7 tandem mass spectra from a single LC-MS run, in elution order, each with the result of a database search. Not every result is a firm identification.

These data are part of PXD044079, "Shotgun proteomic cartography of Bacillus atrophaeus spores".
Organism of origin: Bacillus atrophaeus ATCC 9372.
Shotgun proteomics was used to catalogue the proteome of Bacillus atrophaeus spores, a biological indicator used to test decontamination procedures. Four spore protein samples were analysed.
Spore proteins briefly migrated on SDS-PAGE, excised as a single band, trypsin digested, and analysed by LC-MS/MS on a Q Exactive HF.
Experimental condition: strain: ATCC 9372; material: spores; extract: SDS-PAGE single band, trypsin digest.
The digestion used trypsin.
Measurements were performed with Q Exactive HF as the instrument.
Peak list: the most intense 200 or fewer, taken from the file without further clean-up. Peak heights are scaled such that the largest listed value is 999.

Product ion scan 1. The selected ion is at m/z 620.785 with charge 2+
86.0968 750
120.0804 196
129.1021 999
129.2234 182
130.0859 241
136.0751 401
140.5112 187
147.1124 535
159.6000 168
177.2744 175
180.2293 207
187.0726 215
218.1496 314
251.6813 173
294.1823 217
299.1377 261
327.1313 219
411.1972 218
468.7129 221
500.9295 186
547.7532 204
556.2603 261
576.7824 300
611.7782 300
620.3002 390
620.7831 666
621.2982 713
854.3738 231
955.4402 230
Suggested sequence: EGVTAADEEVAK, carrying a sodium ion in place of a proton (+21.982 Da) at an undetermined site
Confidence: 0.90
Protein: GTPase Der (engA, A0ABN3ZB85) | Protein positions: 94-105 | Taxon: Bacillus atrophaeus
Annotation:
mz,ion
147.11,y1
218.15,y2
854.37,y8
955.44,y9
556.26,y11^2
187.07,b2
129.10,y1-18
130.09,y1-17
547.75,y11-17^2
611.78,precursor-18^2
620.78,precursor^2

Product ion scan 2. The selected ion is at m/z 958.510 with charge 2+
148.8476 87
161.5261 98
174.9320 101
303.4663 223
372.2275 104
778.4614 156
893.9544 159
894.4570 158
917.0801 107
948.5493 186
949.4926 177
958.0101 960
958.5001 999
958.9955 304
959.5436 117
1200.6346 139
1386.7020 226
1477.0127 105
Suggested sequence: GTVASLGEHDAVGVVYGRK with an M+1 precursor
Confidence: 0.60
Annotation:
mz,ion
778.46,y7
948.55,y9
1200.63,y11
1386.70,y13
949.49,precursor-17^2
958.01,precursor^2

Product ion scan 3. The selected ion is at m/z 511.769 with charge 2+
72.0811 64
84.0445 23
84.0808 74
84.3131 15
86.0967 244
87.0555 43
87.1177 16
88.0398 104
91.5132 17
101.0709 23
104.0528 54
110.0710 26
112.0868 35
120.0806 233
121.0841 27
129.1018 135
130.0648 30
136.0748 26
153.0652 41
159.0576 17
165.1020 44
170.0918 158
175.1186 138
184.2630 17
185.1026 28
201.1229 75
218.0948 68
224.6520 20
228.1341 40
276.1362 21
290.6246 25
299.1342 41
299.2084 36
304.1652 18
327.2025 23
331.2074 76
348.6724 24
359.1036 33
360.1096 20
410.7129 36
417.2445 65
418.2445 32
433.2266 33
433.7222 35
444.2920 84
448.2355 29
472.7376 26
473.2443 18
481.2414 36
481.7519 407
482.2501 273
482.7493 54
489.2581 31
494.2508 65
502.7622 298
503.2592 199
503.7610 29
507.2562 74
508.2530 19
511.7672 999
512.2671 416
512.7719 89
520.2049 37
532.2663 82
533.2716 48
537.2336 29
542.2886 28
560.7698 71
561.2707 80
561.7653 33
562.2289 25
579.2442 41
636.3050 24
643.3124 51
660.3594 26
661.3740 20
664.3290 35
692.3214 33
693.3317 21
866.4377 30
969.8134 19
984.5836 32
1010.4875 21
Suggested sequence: GGLVVDIGVR and a calcium ion in place of two protons (+37.947 Da), position not fixed by the fragments
Confidence: 0.90
Protein: 30S ribosomal protein S1 (rpsA, A0ABN3ZBF6) | Protein positions: 115-124 | Taxon: Bacillus atrophaeus
Annotation:
mz,ion
175.12,y1
331.21,y3
444.29,y4
299.13,y5^2
348.67,y6^2
228.13,b3
327.20,b4
579.24,b6
692.32,b7
290.62,y5-17^2
87.06,a2
299.21,a4
664.33,a7
502.76,precursor-18^2
511.77,precursor^2
72.08,Imm-V
86.10,Imm-L/I
112.09,Imm-R-17
503.26,precursor-18^2 isotope
503.76,precursor-18^2 2nd isotope
512.27,precursor^2 isotope
512.77,precursor^2 2nd isotope

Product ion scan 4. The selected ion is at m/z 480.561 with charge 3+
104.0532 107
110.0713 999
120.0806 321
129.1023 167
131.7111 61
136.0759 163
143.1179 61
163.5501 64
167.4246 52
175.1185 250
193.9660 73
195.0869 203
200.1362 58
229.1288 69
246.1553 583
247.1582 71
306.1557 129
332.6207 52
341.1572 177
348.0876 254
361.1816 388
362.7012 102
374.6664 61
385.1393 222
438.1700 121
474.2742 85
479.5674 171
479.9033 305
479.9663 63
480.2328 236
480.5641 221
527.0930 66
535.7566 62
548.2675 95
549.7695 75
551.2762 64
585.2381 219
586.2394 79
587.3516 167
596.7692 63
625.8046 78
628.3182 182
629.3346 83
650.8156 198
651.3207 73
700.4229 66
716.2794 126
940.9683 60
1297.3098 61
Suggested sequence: HGENFMILLDAR with an aluminium ion in place of three protons (+23.958 Da) (unlocalised)
Confidence: 0.90
Protein: Small ribosomal subunit protein uS4 (rpsD, A0ABM5LZZ5) | Protein positions: 82-93 | Taxon: Bacillus atrophaeus
Annotation:
mz,ion
175.12,y1
246.16,y2
385.14,y3
306.16,y5^2
362.70,y6^2
195.09,b2
438.17,b4
585.24,b5
716.28,b6
229.13,y2-17
549.77,y9-18^2
104.05,Imm-M
110.07,Imm-H
120.08,Imm-F
247.16,y2 isotope
586.24,b5 isotope

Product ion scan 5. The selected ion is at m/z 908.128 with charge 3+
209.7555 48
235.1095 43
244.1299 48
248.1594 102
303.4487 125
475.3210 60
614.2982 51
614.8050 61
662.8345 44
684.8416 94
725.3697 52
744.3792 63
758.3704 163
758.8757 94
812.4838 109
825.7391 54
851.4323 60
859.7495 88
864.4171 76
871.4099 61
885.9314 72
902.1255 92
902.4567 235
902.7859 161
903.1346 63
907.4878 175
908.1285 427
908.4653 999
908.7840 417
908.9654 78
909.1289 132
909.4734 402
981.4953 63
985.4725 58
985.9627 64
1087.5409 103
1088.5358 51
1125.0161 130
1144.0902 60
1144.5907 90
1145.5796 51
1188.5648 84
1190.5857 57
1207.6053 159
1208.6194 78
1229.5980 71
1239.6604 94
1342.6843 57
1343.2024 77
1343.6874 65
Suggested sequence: GNYTLGIKEQLIFPEIDYDKVTK with a calcium ion in place of two protons (+37.947 Da) (unlocalised)
Confidence: 0.40
Annotation:
mz,ion
248.16,y2
475.32,y4
1207.61,y10
1087.54,y18^2
1144.09,y19^2
684.84,b12^2
758.37,b13^2
871.41,b15^2
985.47,b17^2
1188.56,b20^2
1190.59,y10-17
725.37,y12-18^2
1229.60,b21-17^2
902.13,precursor-18^3
902.46,precursor-17^3
758.88,b13^2 isotope
902.79,precursor-17^3 isotope
1144.59,y19^2 isotope

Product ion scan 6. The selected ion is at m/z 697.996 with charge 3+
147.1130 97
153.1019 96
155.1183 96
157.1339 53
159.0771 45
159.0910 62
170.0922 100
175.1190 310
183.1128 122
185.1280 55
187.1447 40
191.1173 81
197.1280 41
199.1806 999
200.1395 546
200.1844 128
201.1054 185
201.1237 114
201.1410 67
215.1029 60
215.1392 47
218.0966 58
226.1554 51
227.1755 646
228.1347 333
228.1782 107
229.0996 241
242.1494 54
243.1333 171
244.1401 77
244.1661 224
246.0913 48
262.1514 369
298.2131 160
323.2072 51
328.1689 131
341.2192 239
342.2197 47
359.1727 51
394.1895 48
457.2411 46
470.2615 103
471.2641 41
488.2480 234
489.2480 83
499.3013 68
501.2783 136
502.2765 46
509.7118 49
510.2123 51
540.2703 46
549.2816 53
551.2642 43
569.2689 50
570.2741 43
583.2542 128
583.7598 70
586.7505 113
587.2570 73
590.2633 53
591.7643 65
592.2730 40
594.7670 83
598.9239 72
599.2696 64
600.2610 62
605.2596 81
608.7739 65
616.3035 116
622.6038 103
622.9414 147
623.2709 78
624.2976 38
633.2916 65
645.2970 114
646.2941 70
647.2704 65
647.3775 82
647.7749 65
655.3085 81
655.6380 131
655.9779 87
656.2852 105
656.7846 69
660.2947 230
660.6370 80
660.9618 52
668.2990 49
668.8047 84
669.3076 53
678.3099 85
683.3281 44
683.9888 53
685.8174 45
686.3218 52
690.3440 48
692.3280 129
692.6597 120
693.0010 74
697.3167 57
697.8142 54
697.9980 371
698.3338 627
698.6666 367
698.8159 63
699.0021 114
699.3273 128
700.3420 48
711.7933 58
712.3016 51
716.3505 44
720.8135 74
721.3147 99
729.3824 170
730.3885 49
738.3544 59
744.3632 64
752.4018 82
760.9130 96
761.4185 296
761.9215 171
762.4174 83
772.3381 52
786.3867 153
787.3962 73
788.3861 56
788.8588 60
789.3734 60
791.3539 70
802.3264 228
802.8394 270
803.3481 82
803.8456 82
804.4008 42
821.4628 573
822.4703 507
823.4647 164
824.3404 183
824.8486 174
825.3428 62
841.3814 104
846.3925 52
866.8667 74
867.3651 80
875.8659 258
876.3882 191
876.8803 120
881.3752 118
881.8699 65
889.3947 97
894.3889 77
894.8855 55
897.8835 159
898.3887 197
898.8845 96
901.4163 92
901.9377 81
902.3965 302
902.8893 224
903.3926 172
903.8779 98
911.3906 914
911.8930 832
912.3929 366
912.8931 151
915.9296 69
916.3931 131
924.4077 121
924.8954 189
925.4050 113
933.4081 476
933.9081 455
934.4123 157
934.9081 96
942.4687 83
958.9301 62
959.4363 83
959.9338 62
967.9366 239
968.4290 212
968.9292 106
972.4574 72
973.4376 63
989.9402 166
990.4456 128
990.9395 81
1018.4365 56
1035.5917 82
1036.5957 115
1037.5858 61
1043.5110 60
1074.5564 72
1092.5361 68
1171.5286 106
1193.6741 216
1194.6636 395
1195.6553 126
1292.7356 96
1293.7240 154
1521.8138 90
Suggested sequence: LLAFYEENPTFIQPESR with a calcium ion in place of two protons (+37.947 Da) (unlocalised)
Confidence: 0.90
Protein: Methionine--tRNA ligase (metG, A0ABM5M3D2) | Protein positions: 184-200 | Taxon: Bacillus atrophaeus
Annotation:
mz,ion
175.12,y1
262.15,y2
488.25,y4
616.30,y5
729.38,y6
1074.56,y9
678.31,y11^2
824.34,y13^2
897.88,y14^2
598.92,y14^3
933.41,y15^2
622.60,y15^3
989.94,y16^2
227.18,b2
298.21,b3
1018.44,b8
244.14,y2-18
599.27,y5-17
924.41,y15-18^2
924.90,y15-17^2
199.18,a2
692.33,precursor-17^3
698.00,precursor^3
200.18,a2 isotope
228.18,b2 isotope
489.25,y4 isotope
622.94,y15^3 isotope
623.27,y15^3 2nd isotope
692.66,precursor-17^3 isotope
698.33,precursor^3 isotope
698.67,precursor^3 2nd isotope
699.00,precursor^3 3rd isotope
730.39,y6 isotope
824.85,y13^2 isotope
825.34,y13^2 2nd isotope
898.39,y14^2 isotope
898.88,y14^2 2nd isotope
925.41,y15-17^2 isotope
933.91,y15^2 isotope
934.41,y15^2 2nd isotope
934.91,y15^2 3rd isotope
990.45,y16^2 isotope
990.94,y16^2 2nd isotope

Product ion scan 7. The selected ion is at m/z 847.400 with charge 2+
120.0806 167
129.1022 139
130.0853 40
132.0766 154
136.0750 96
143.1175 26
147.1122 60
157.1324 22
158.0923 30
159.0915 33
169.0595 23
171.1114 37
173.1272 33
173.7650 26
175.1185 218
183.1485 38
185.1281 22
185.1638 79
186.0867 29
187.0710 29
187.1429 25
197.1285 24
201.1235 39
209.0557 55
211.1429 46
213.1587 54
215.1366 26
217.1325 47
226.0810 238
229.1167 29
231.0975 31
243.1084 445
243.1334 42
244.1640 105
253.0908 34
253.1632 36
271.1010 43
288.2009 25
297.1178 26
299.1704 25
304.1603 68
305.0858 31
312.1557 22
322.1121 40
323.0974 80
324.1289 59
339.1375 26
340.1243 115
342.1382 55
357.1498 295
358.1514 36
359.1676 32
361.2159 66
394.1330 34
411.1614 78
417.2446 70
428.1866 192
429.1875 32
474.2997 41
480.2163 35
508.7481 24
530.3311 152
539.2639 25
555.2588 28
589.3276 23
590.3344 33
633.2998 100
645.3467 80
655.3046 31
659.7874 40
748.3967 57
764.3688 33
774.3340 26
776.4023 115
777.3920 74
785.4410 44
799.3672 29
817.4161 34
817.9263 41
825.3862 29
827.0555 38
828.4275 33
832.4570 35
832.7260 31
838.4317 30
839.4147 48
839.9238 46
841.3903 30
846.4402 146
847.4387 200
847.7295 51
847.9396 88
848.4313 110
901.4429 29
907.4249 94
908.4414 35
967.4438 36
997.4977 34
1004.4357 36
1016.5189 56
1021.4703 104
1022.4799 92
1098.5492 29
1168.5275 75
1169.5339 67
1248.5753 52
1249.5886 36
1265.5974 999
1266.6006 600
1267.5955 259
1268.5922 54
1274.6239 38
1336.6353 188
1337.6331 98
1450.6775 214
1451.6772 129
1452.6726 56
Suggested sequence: NQNAPFNMMDLIER with an M+1 precursor
Confidence: 0.99
Intensity explained: 60% | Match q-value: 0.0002 | Protein: Propionyl-CoA carboxylase (BATR1942_07155, A0ABM5LWY5) | Protein positions: 270-283 | Taxon: Bacillus atrophaeus
Annotation:
mz,ion
175.12,y1
304.16,y2
417.24,y3
530.33,y4
645.35,y5
776.40,y6
907.42,y7
1021.47,y8
1265.60,y10
633.30,y10^2
1336.64,y11
1450.68,y12
243.11,b2
357.15,b3
428.19,b4
158.09,y1-17
1248.58,y10-17
226.08,b2-17
339.14,b3-18
340.12,b3-17
411.16,b4-17
186.09,internal NA
201.12,internal DL-28
215.14,internal IE-28
229.12,internal DL
243.13,internal IE
359.17,internal PFN
120.08,Imm-F
358.15,b3 isotope
429.19,b4 isotope
1022.48,y8 isotope
1249.59,y10-17 isotope
1266.60,y10 isotope
1267.60,y10 2nd isotope
1268.59,y10 3rd isotope
1337.63,y11 isotope
1451.68,y12 isotope
1452.67,y12 2nd isotope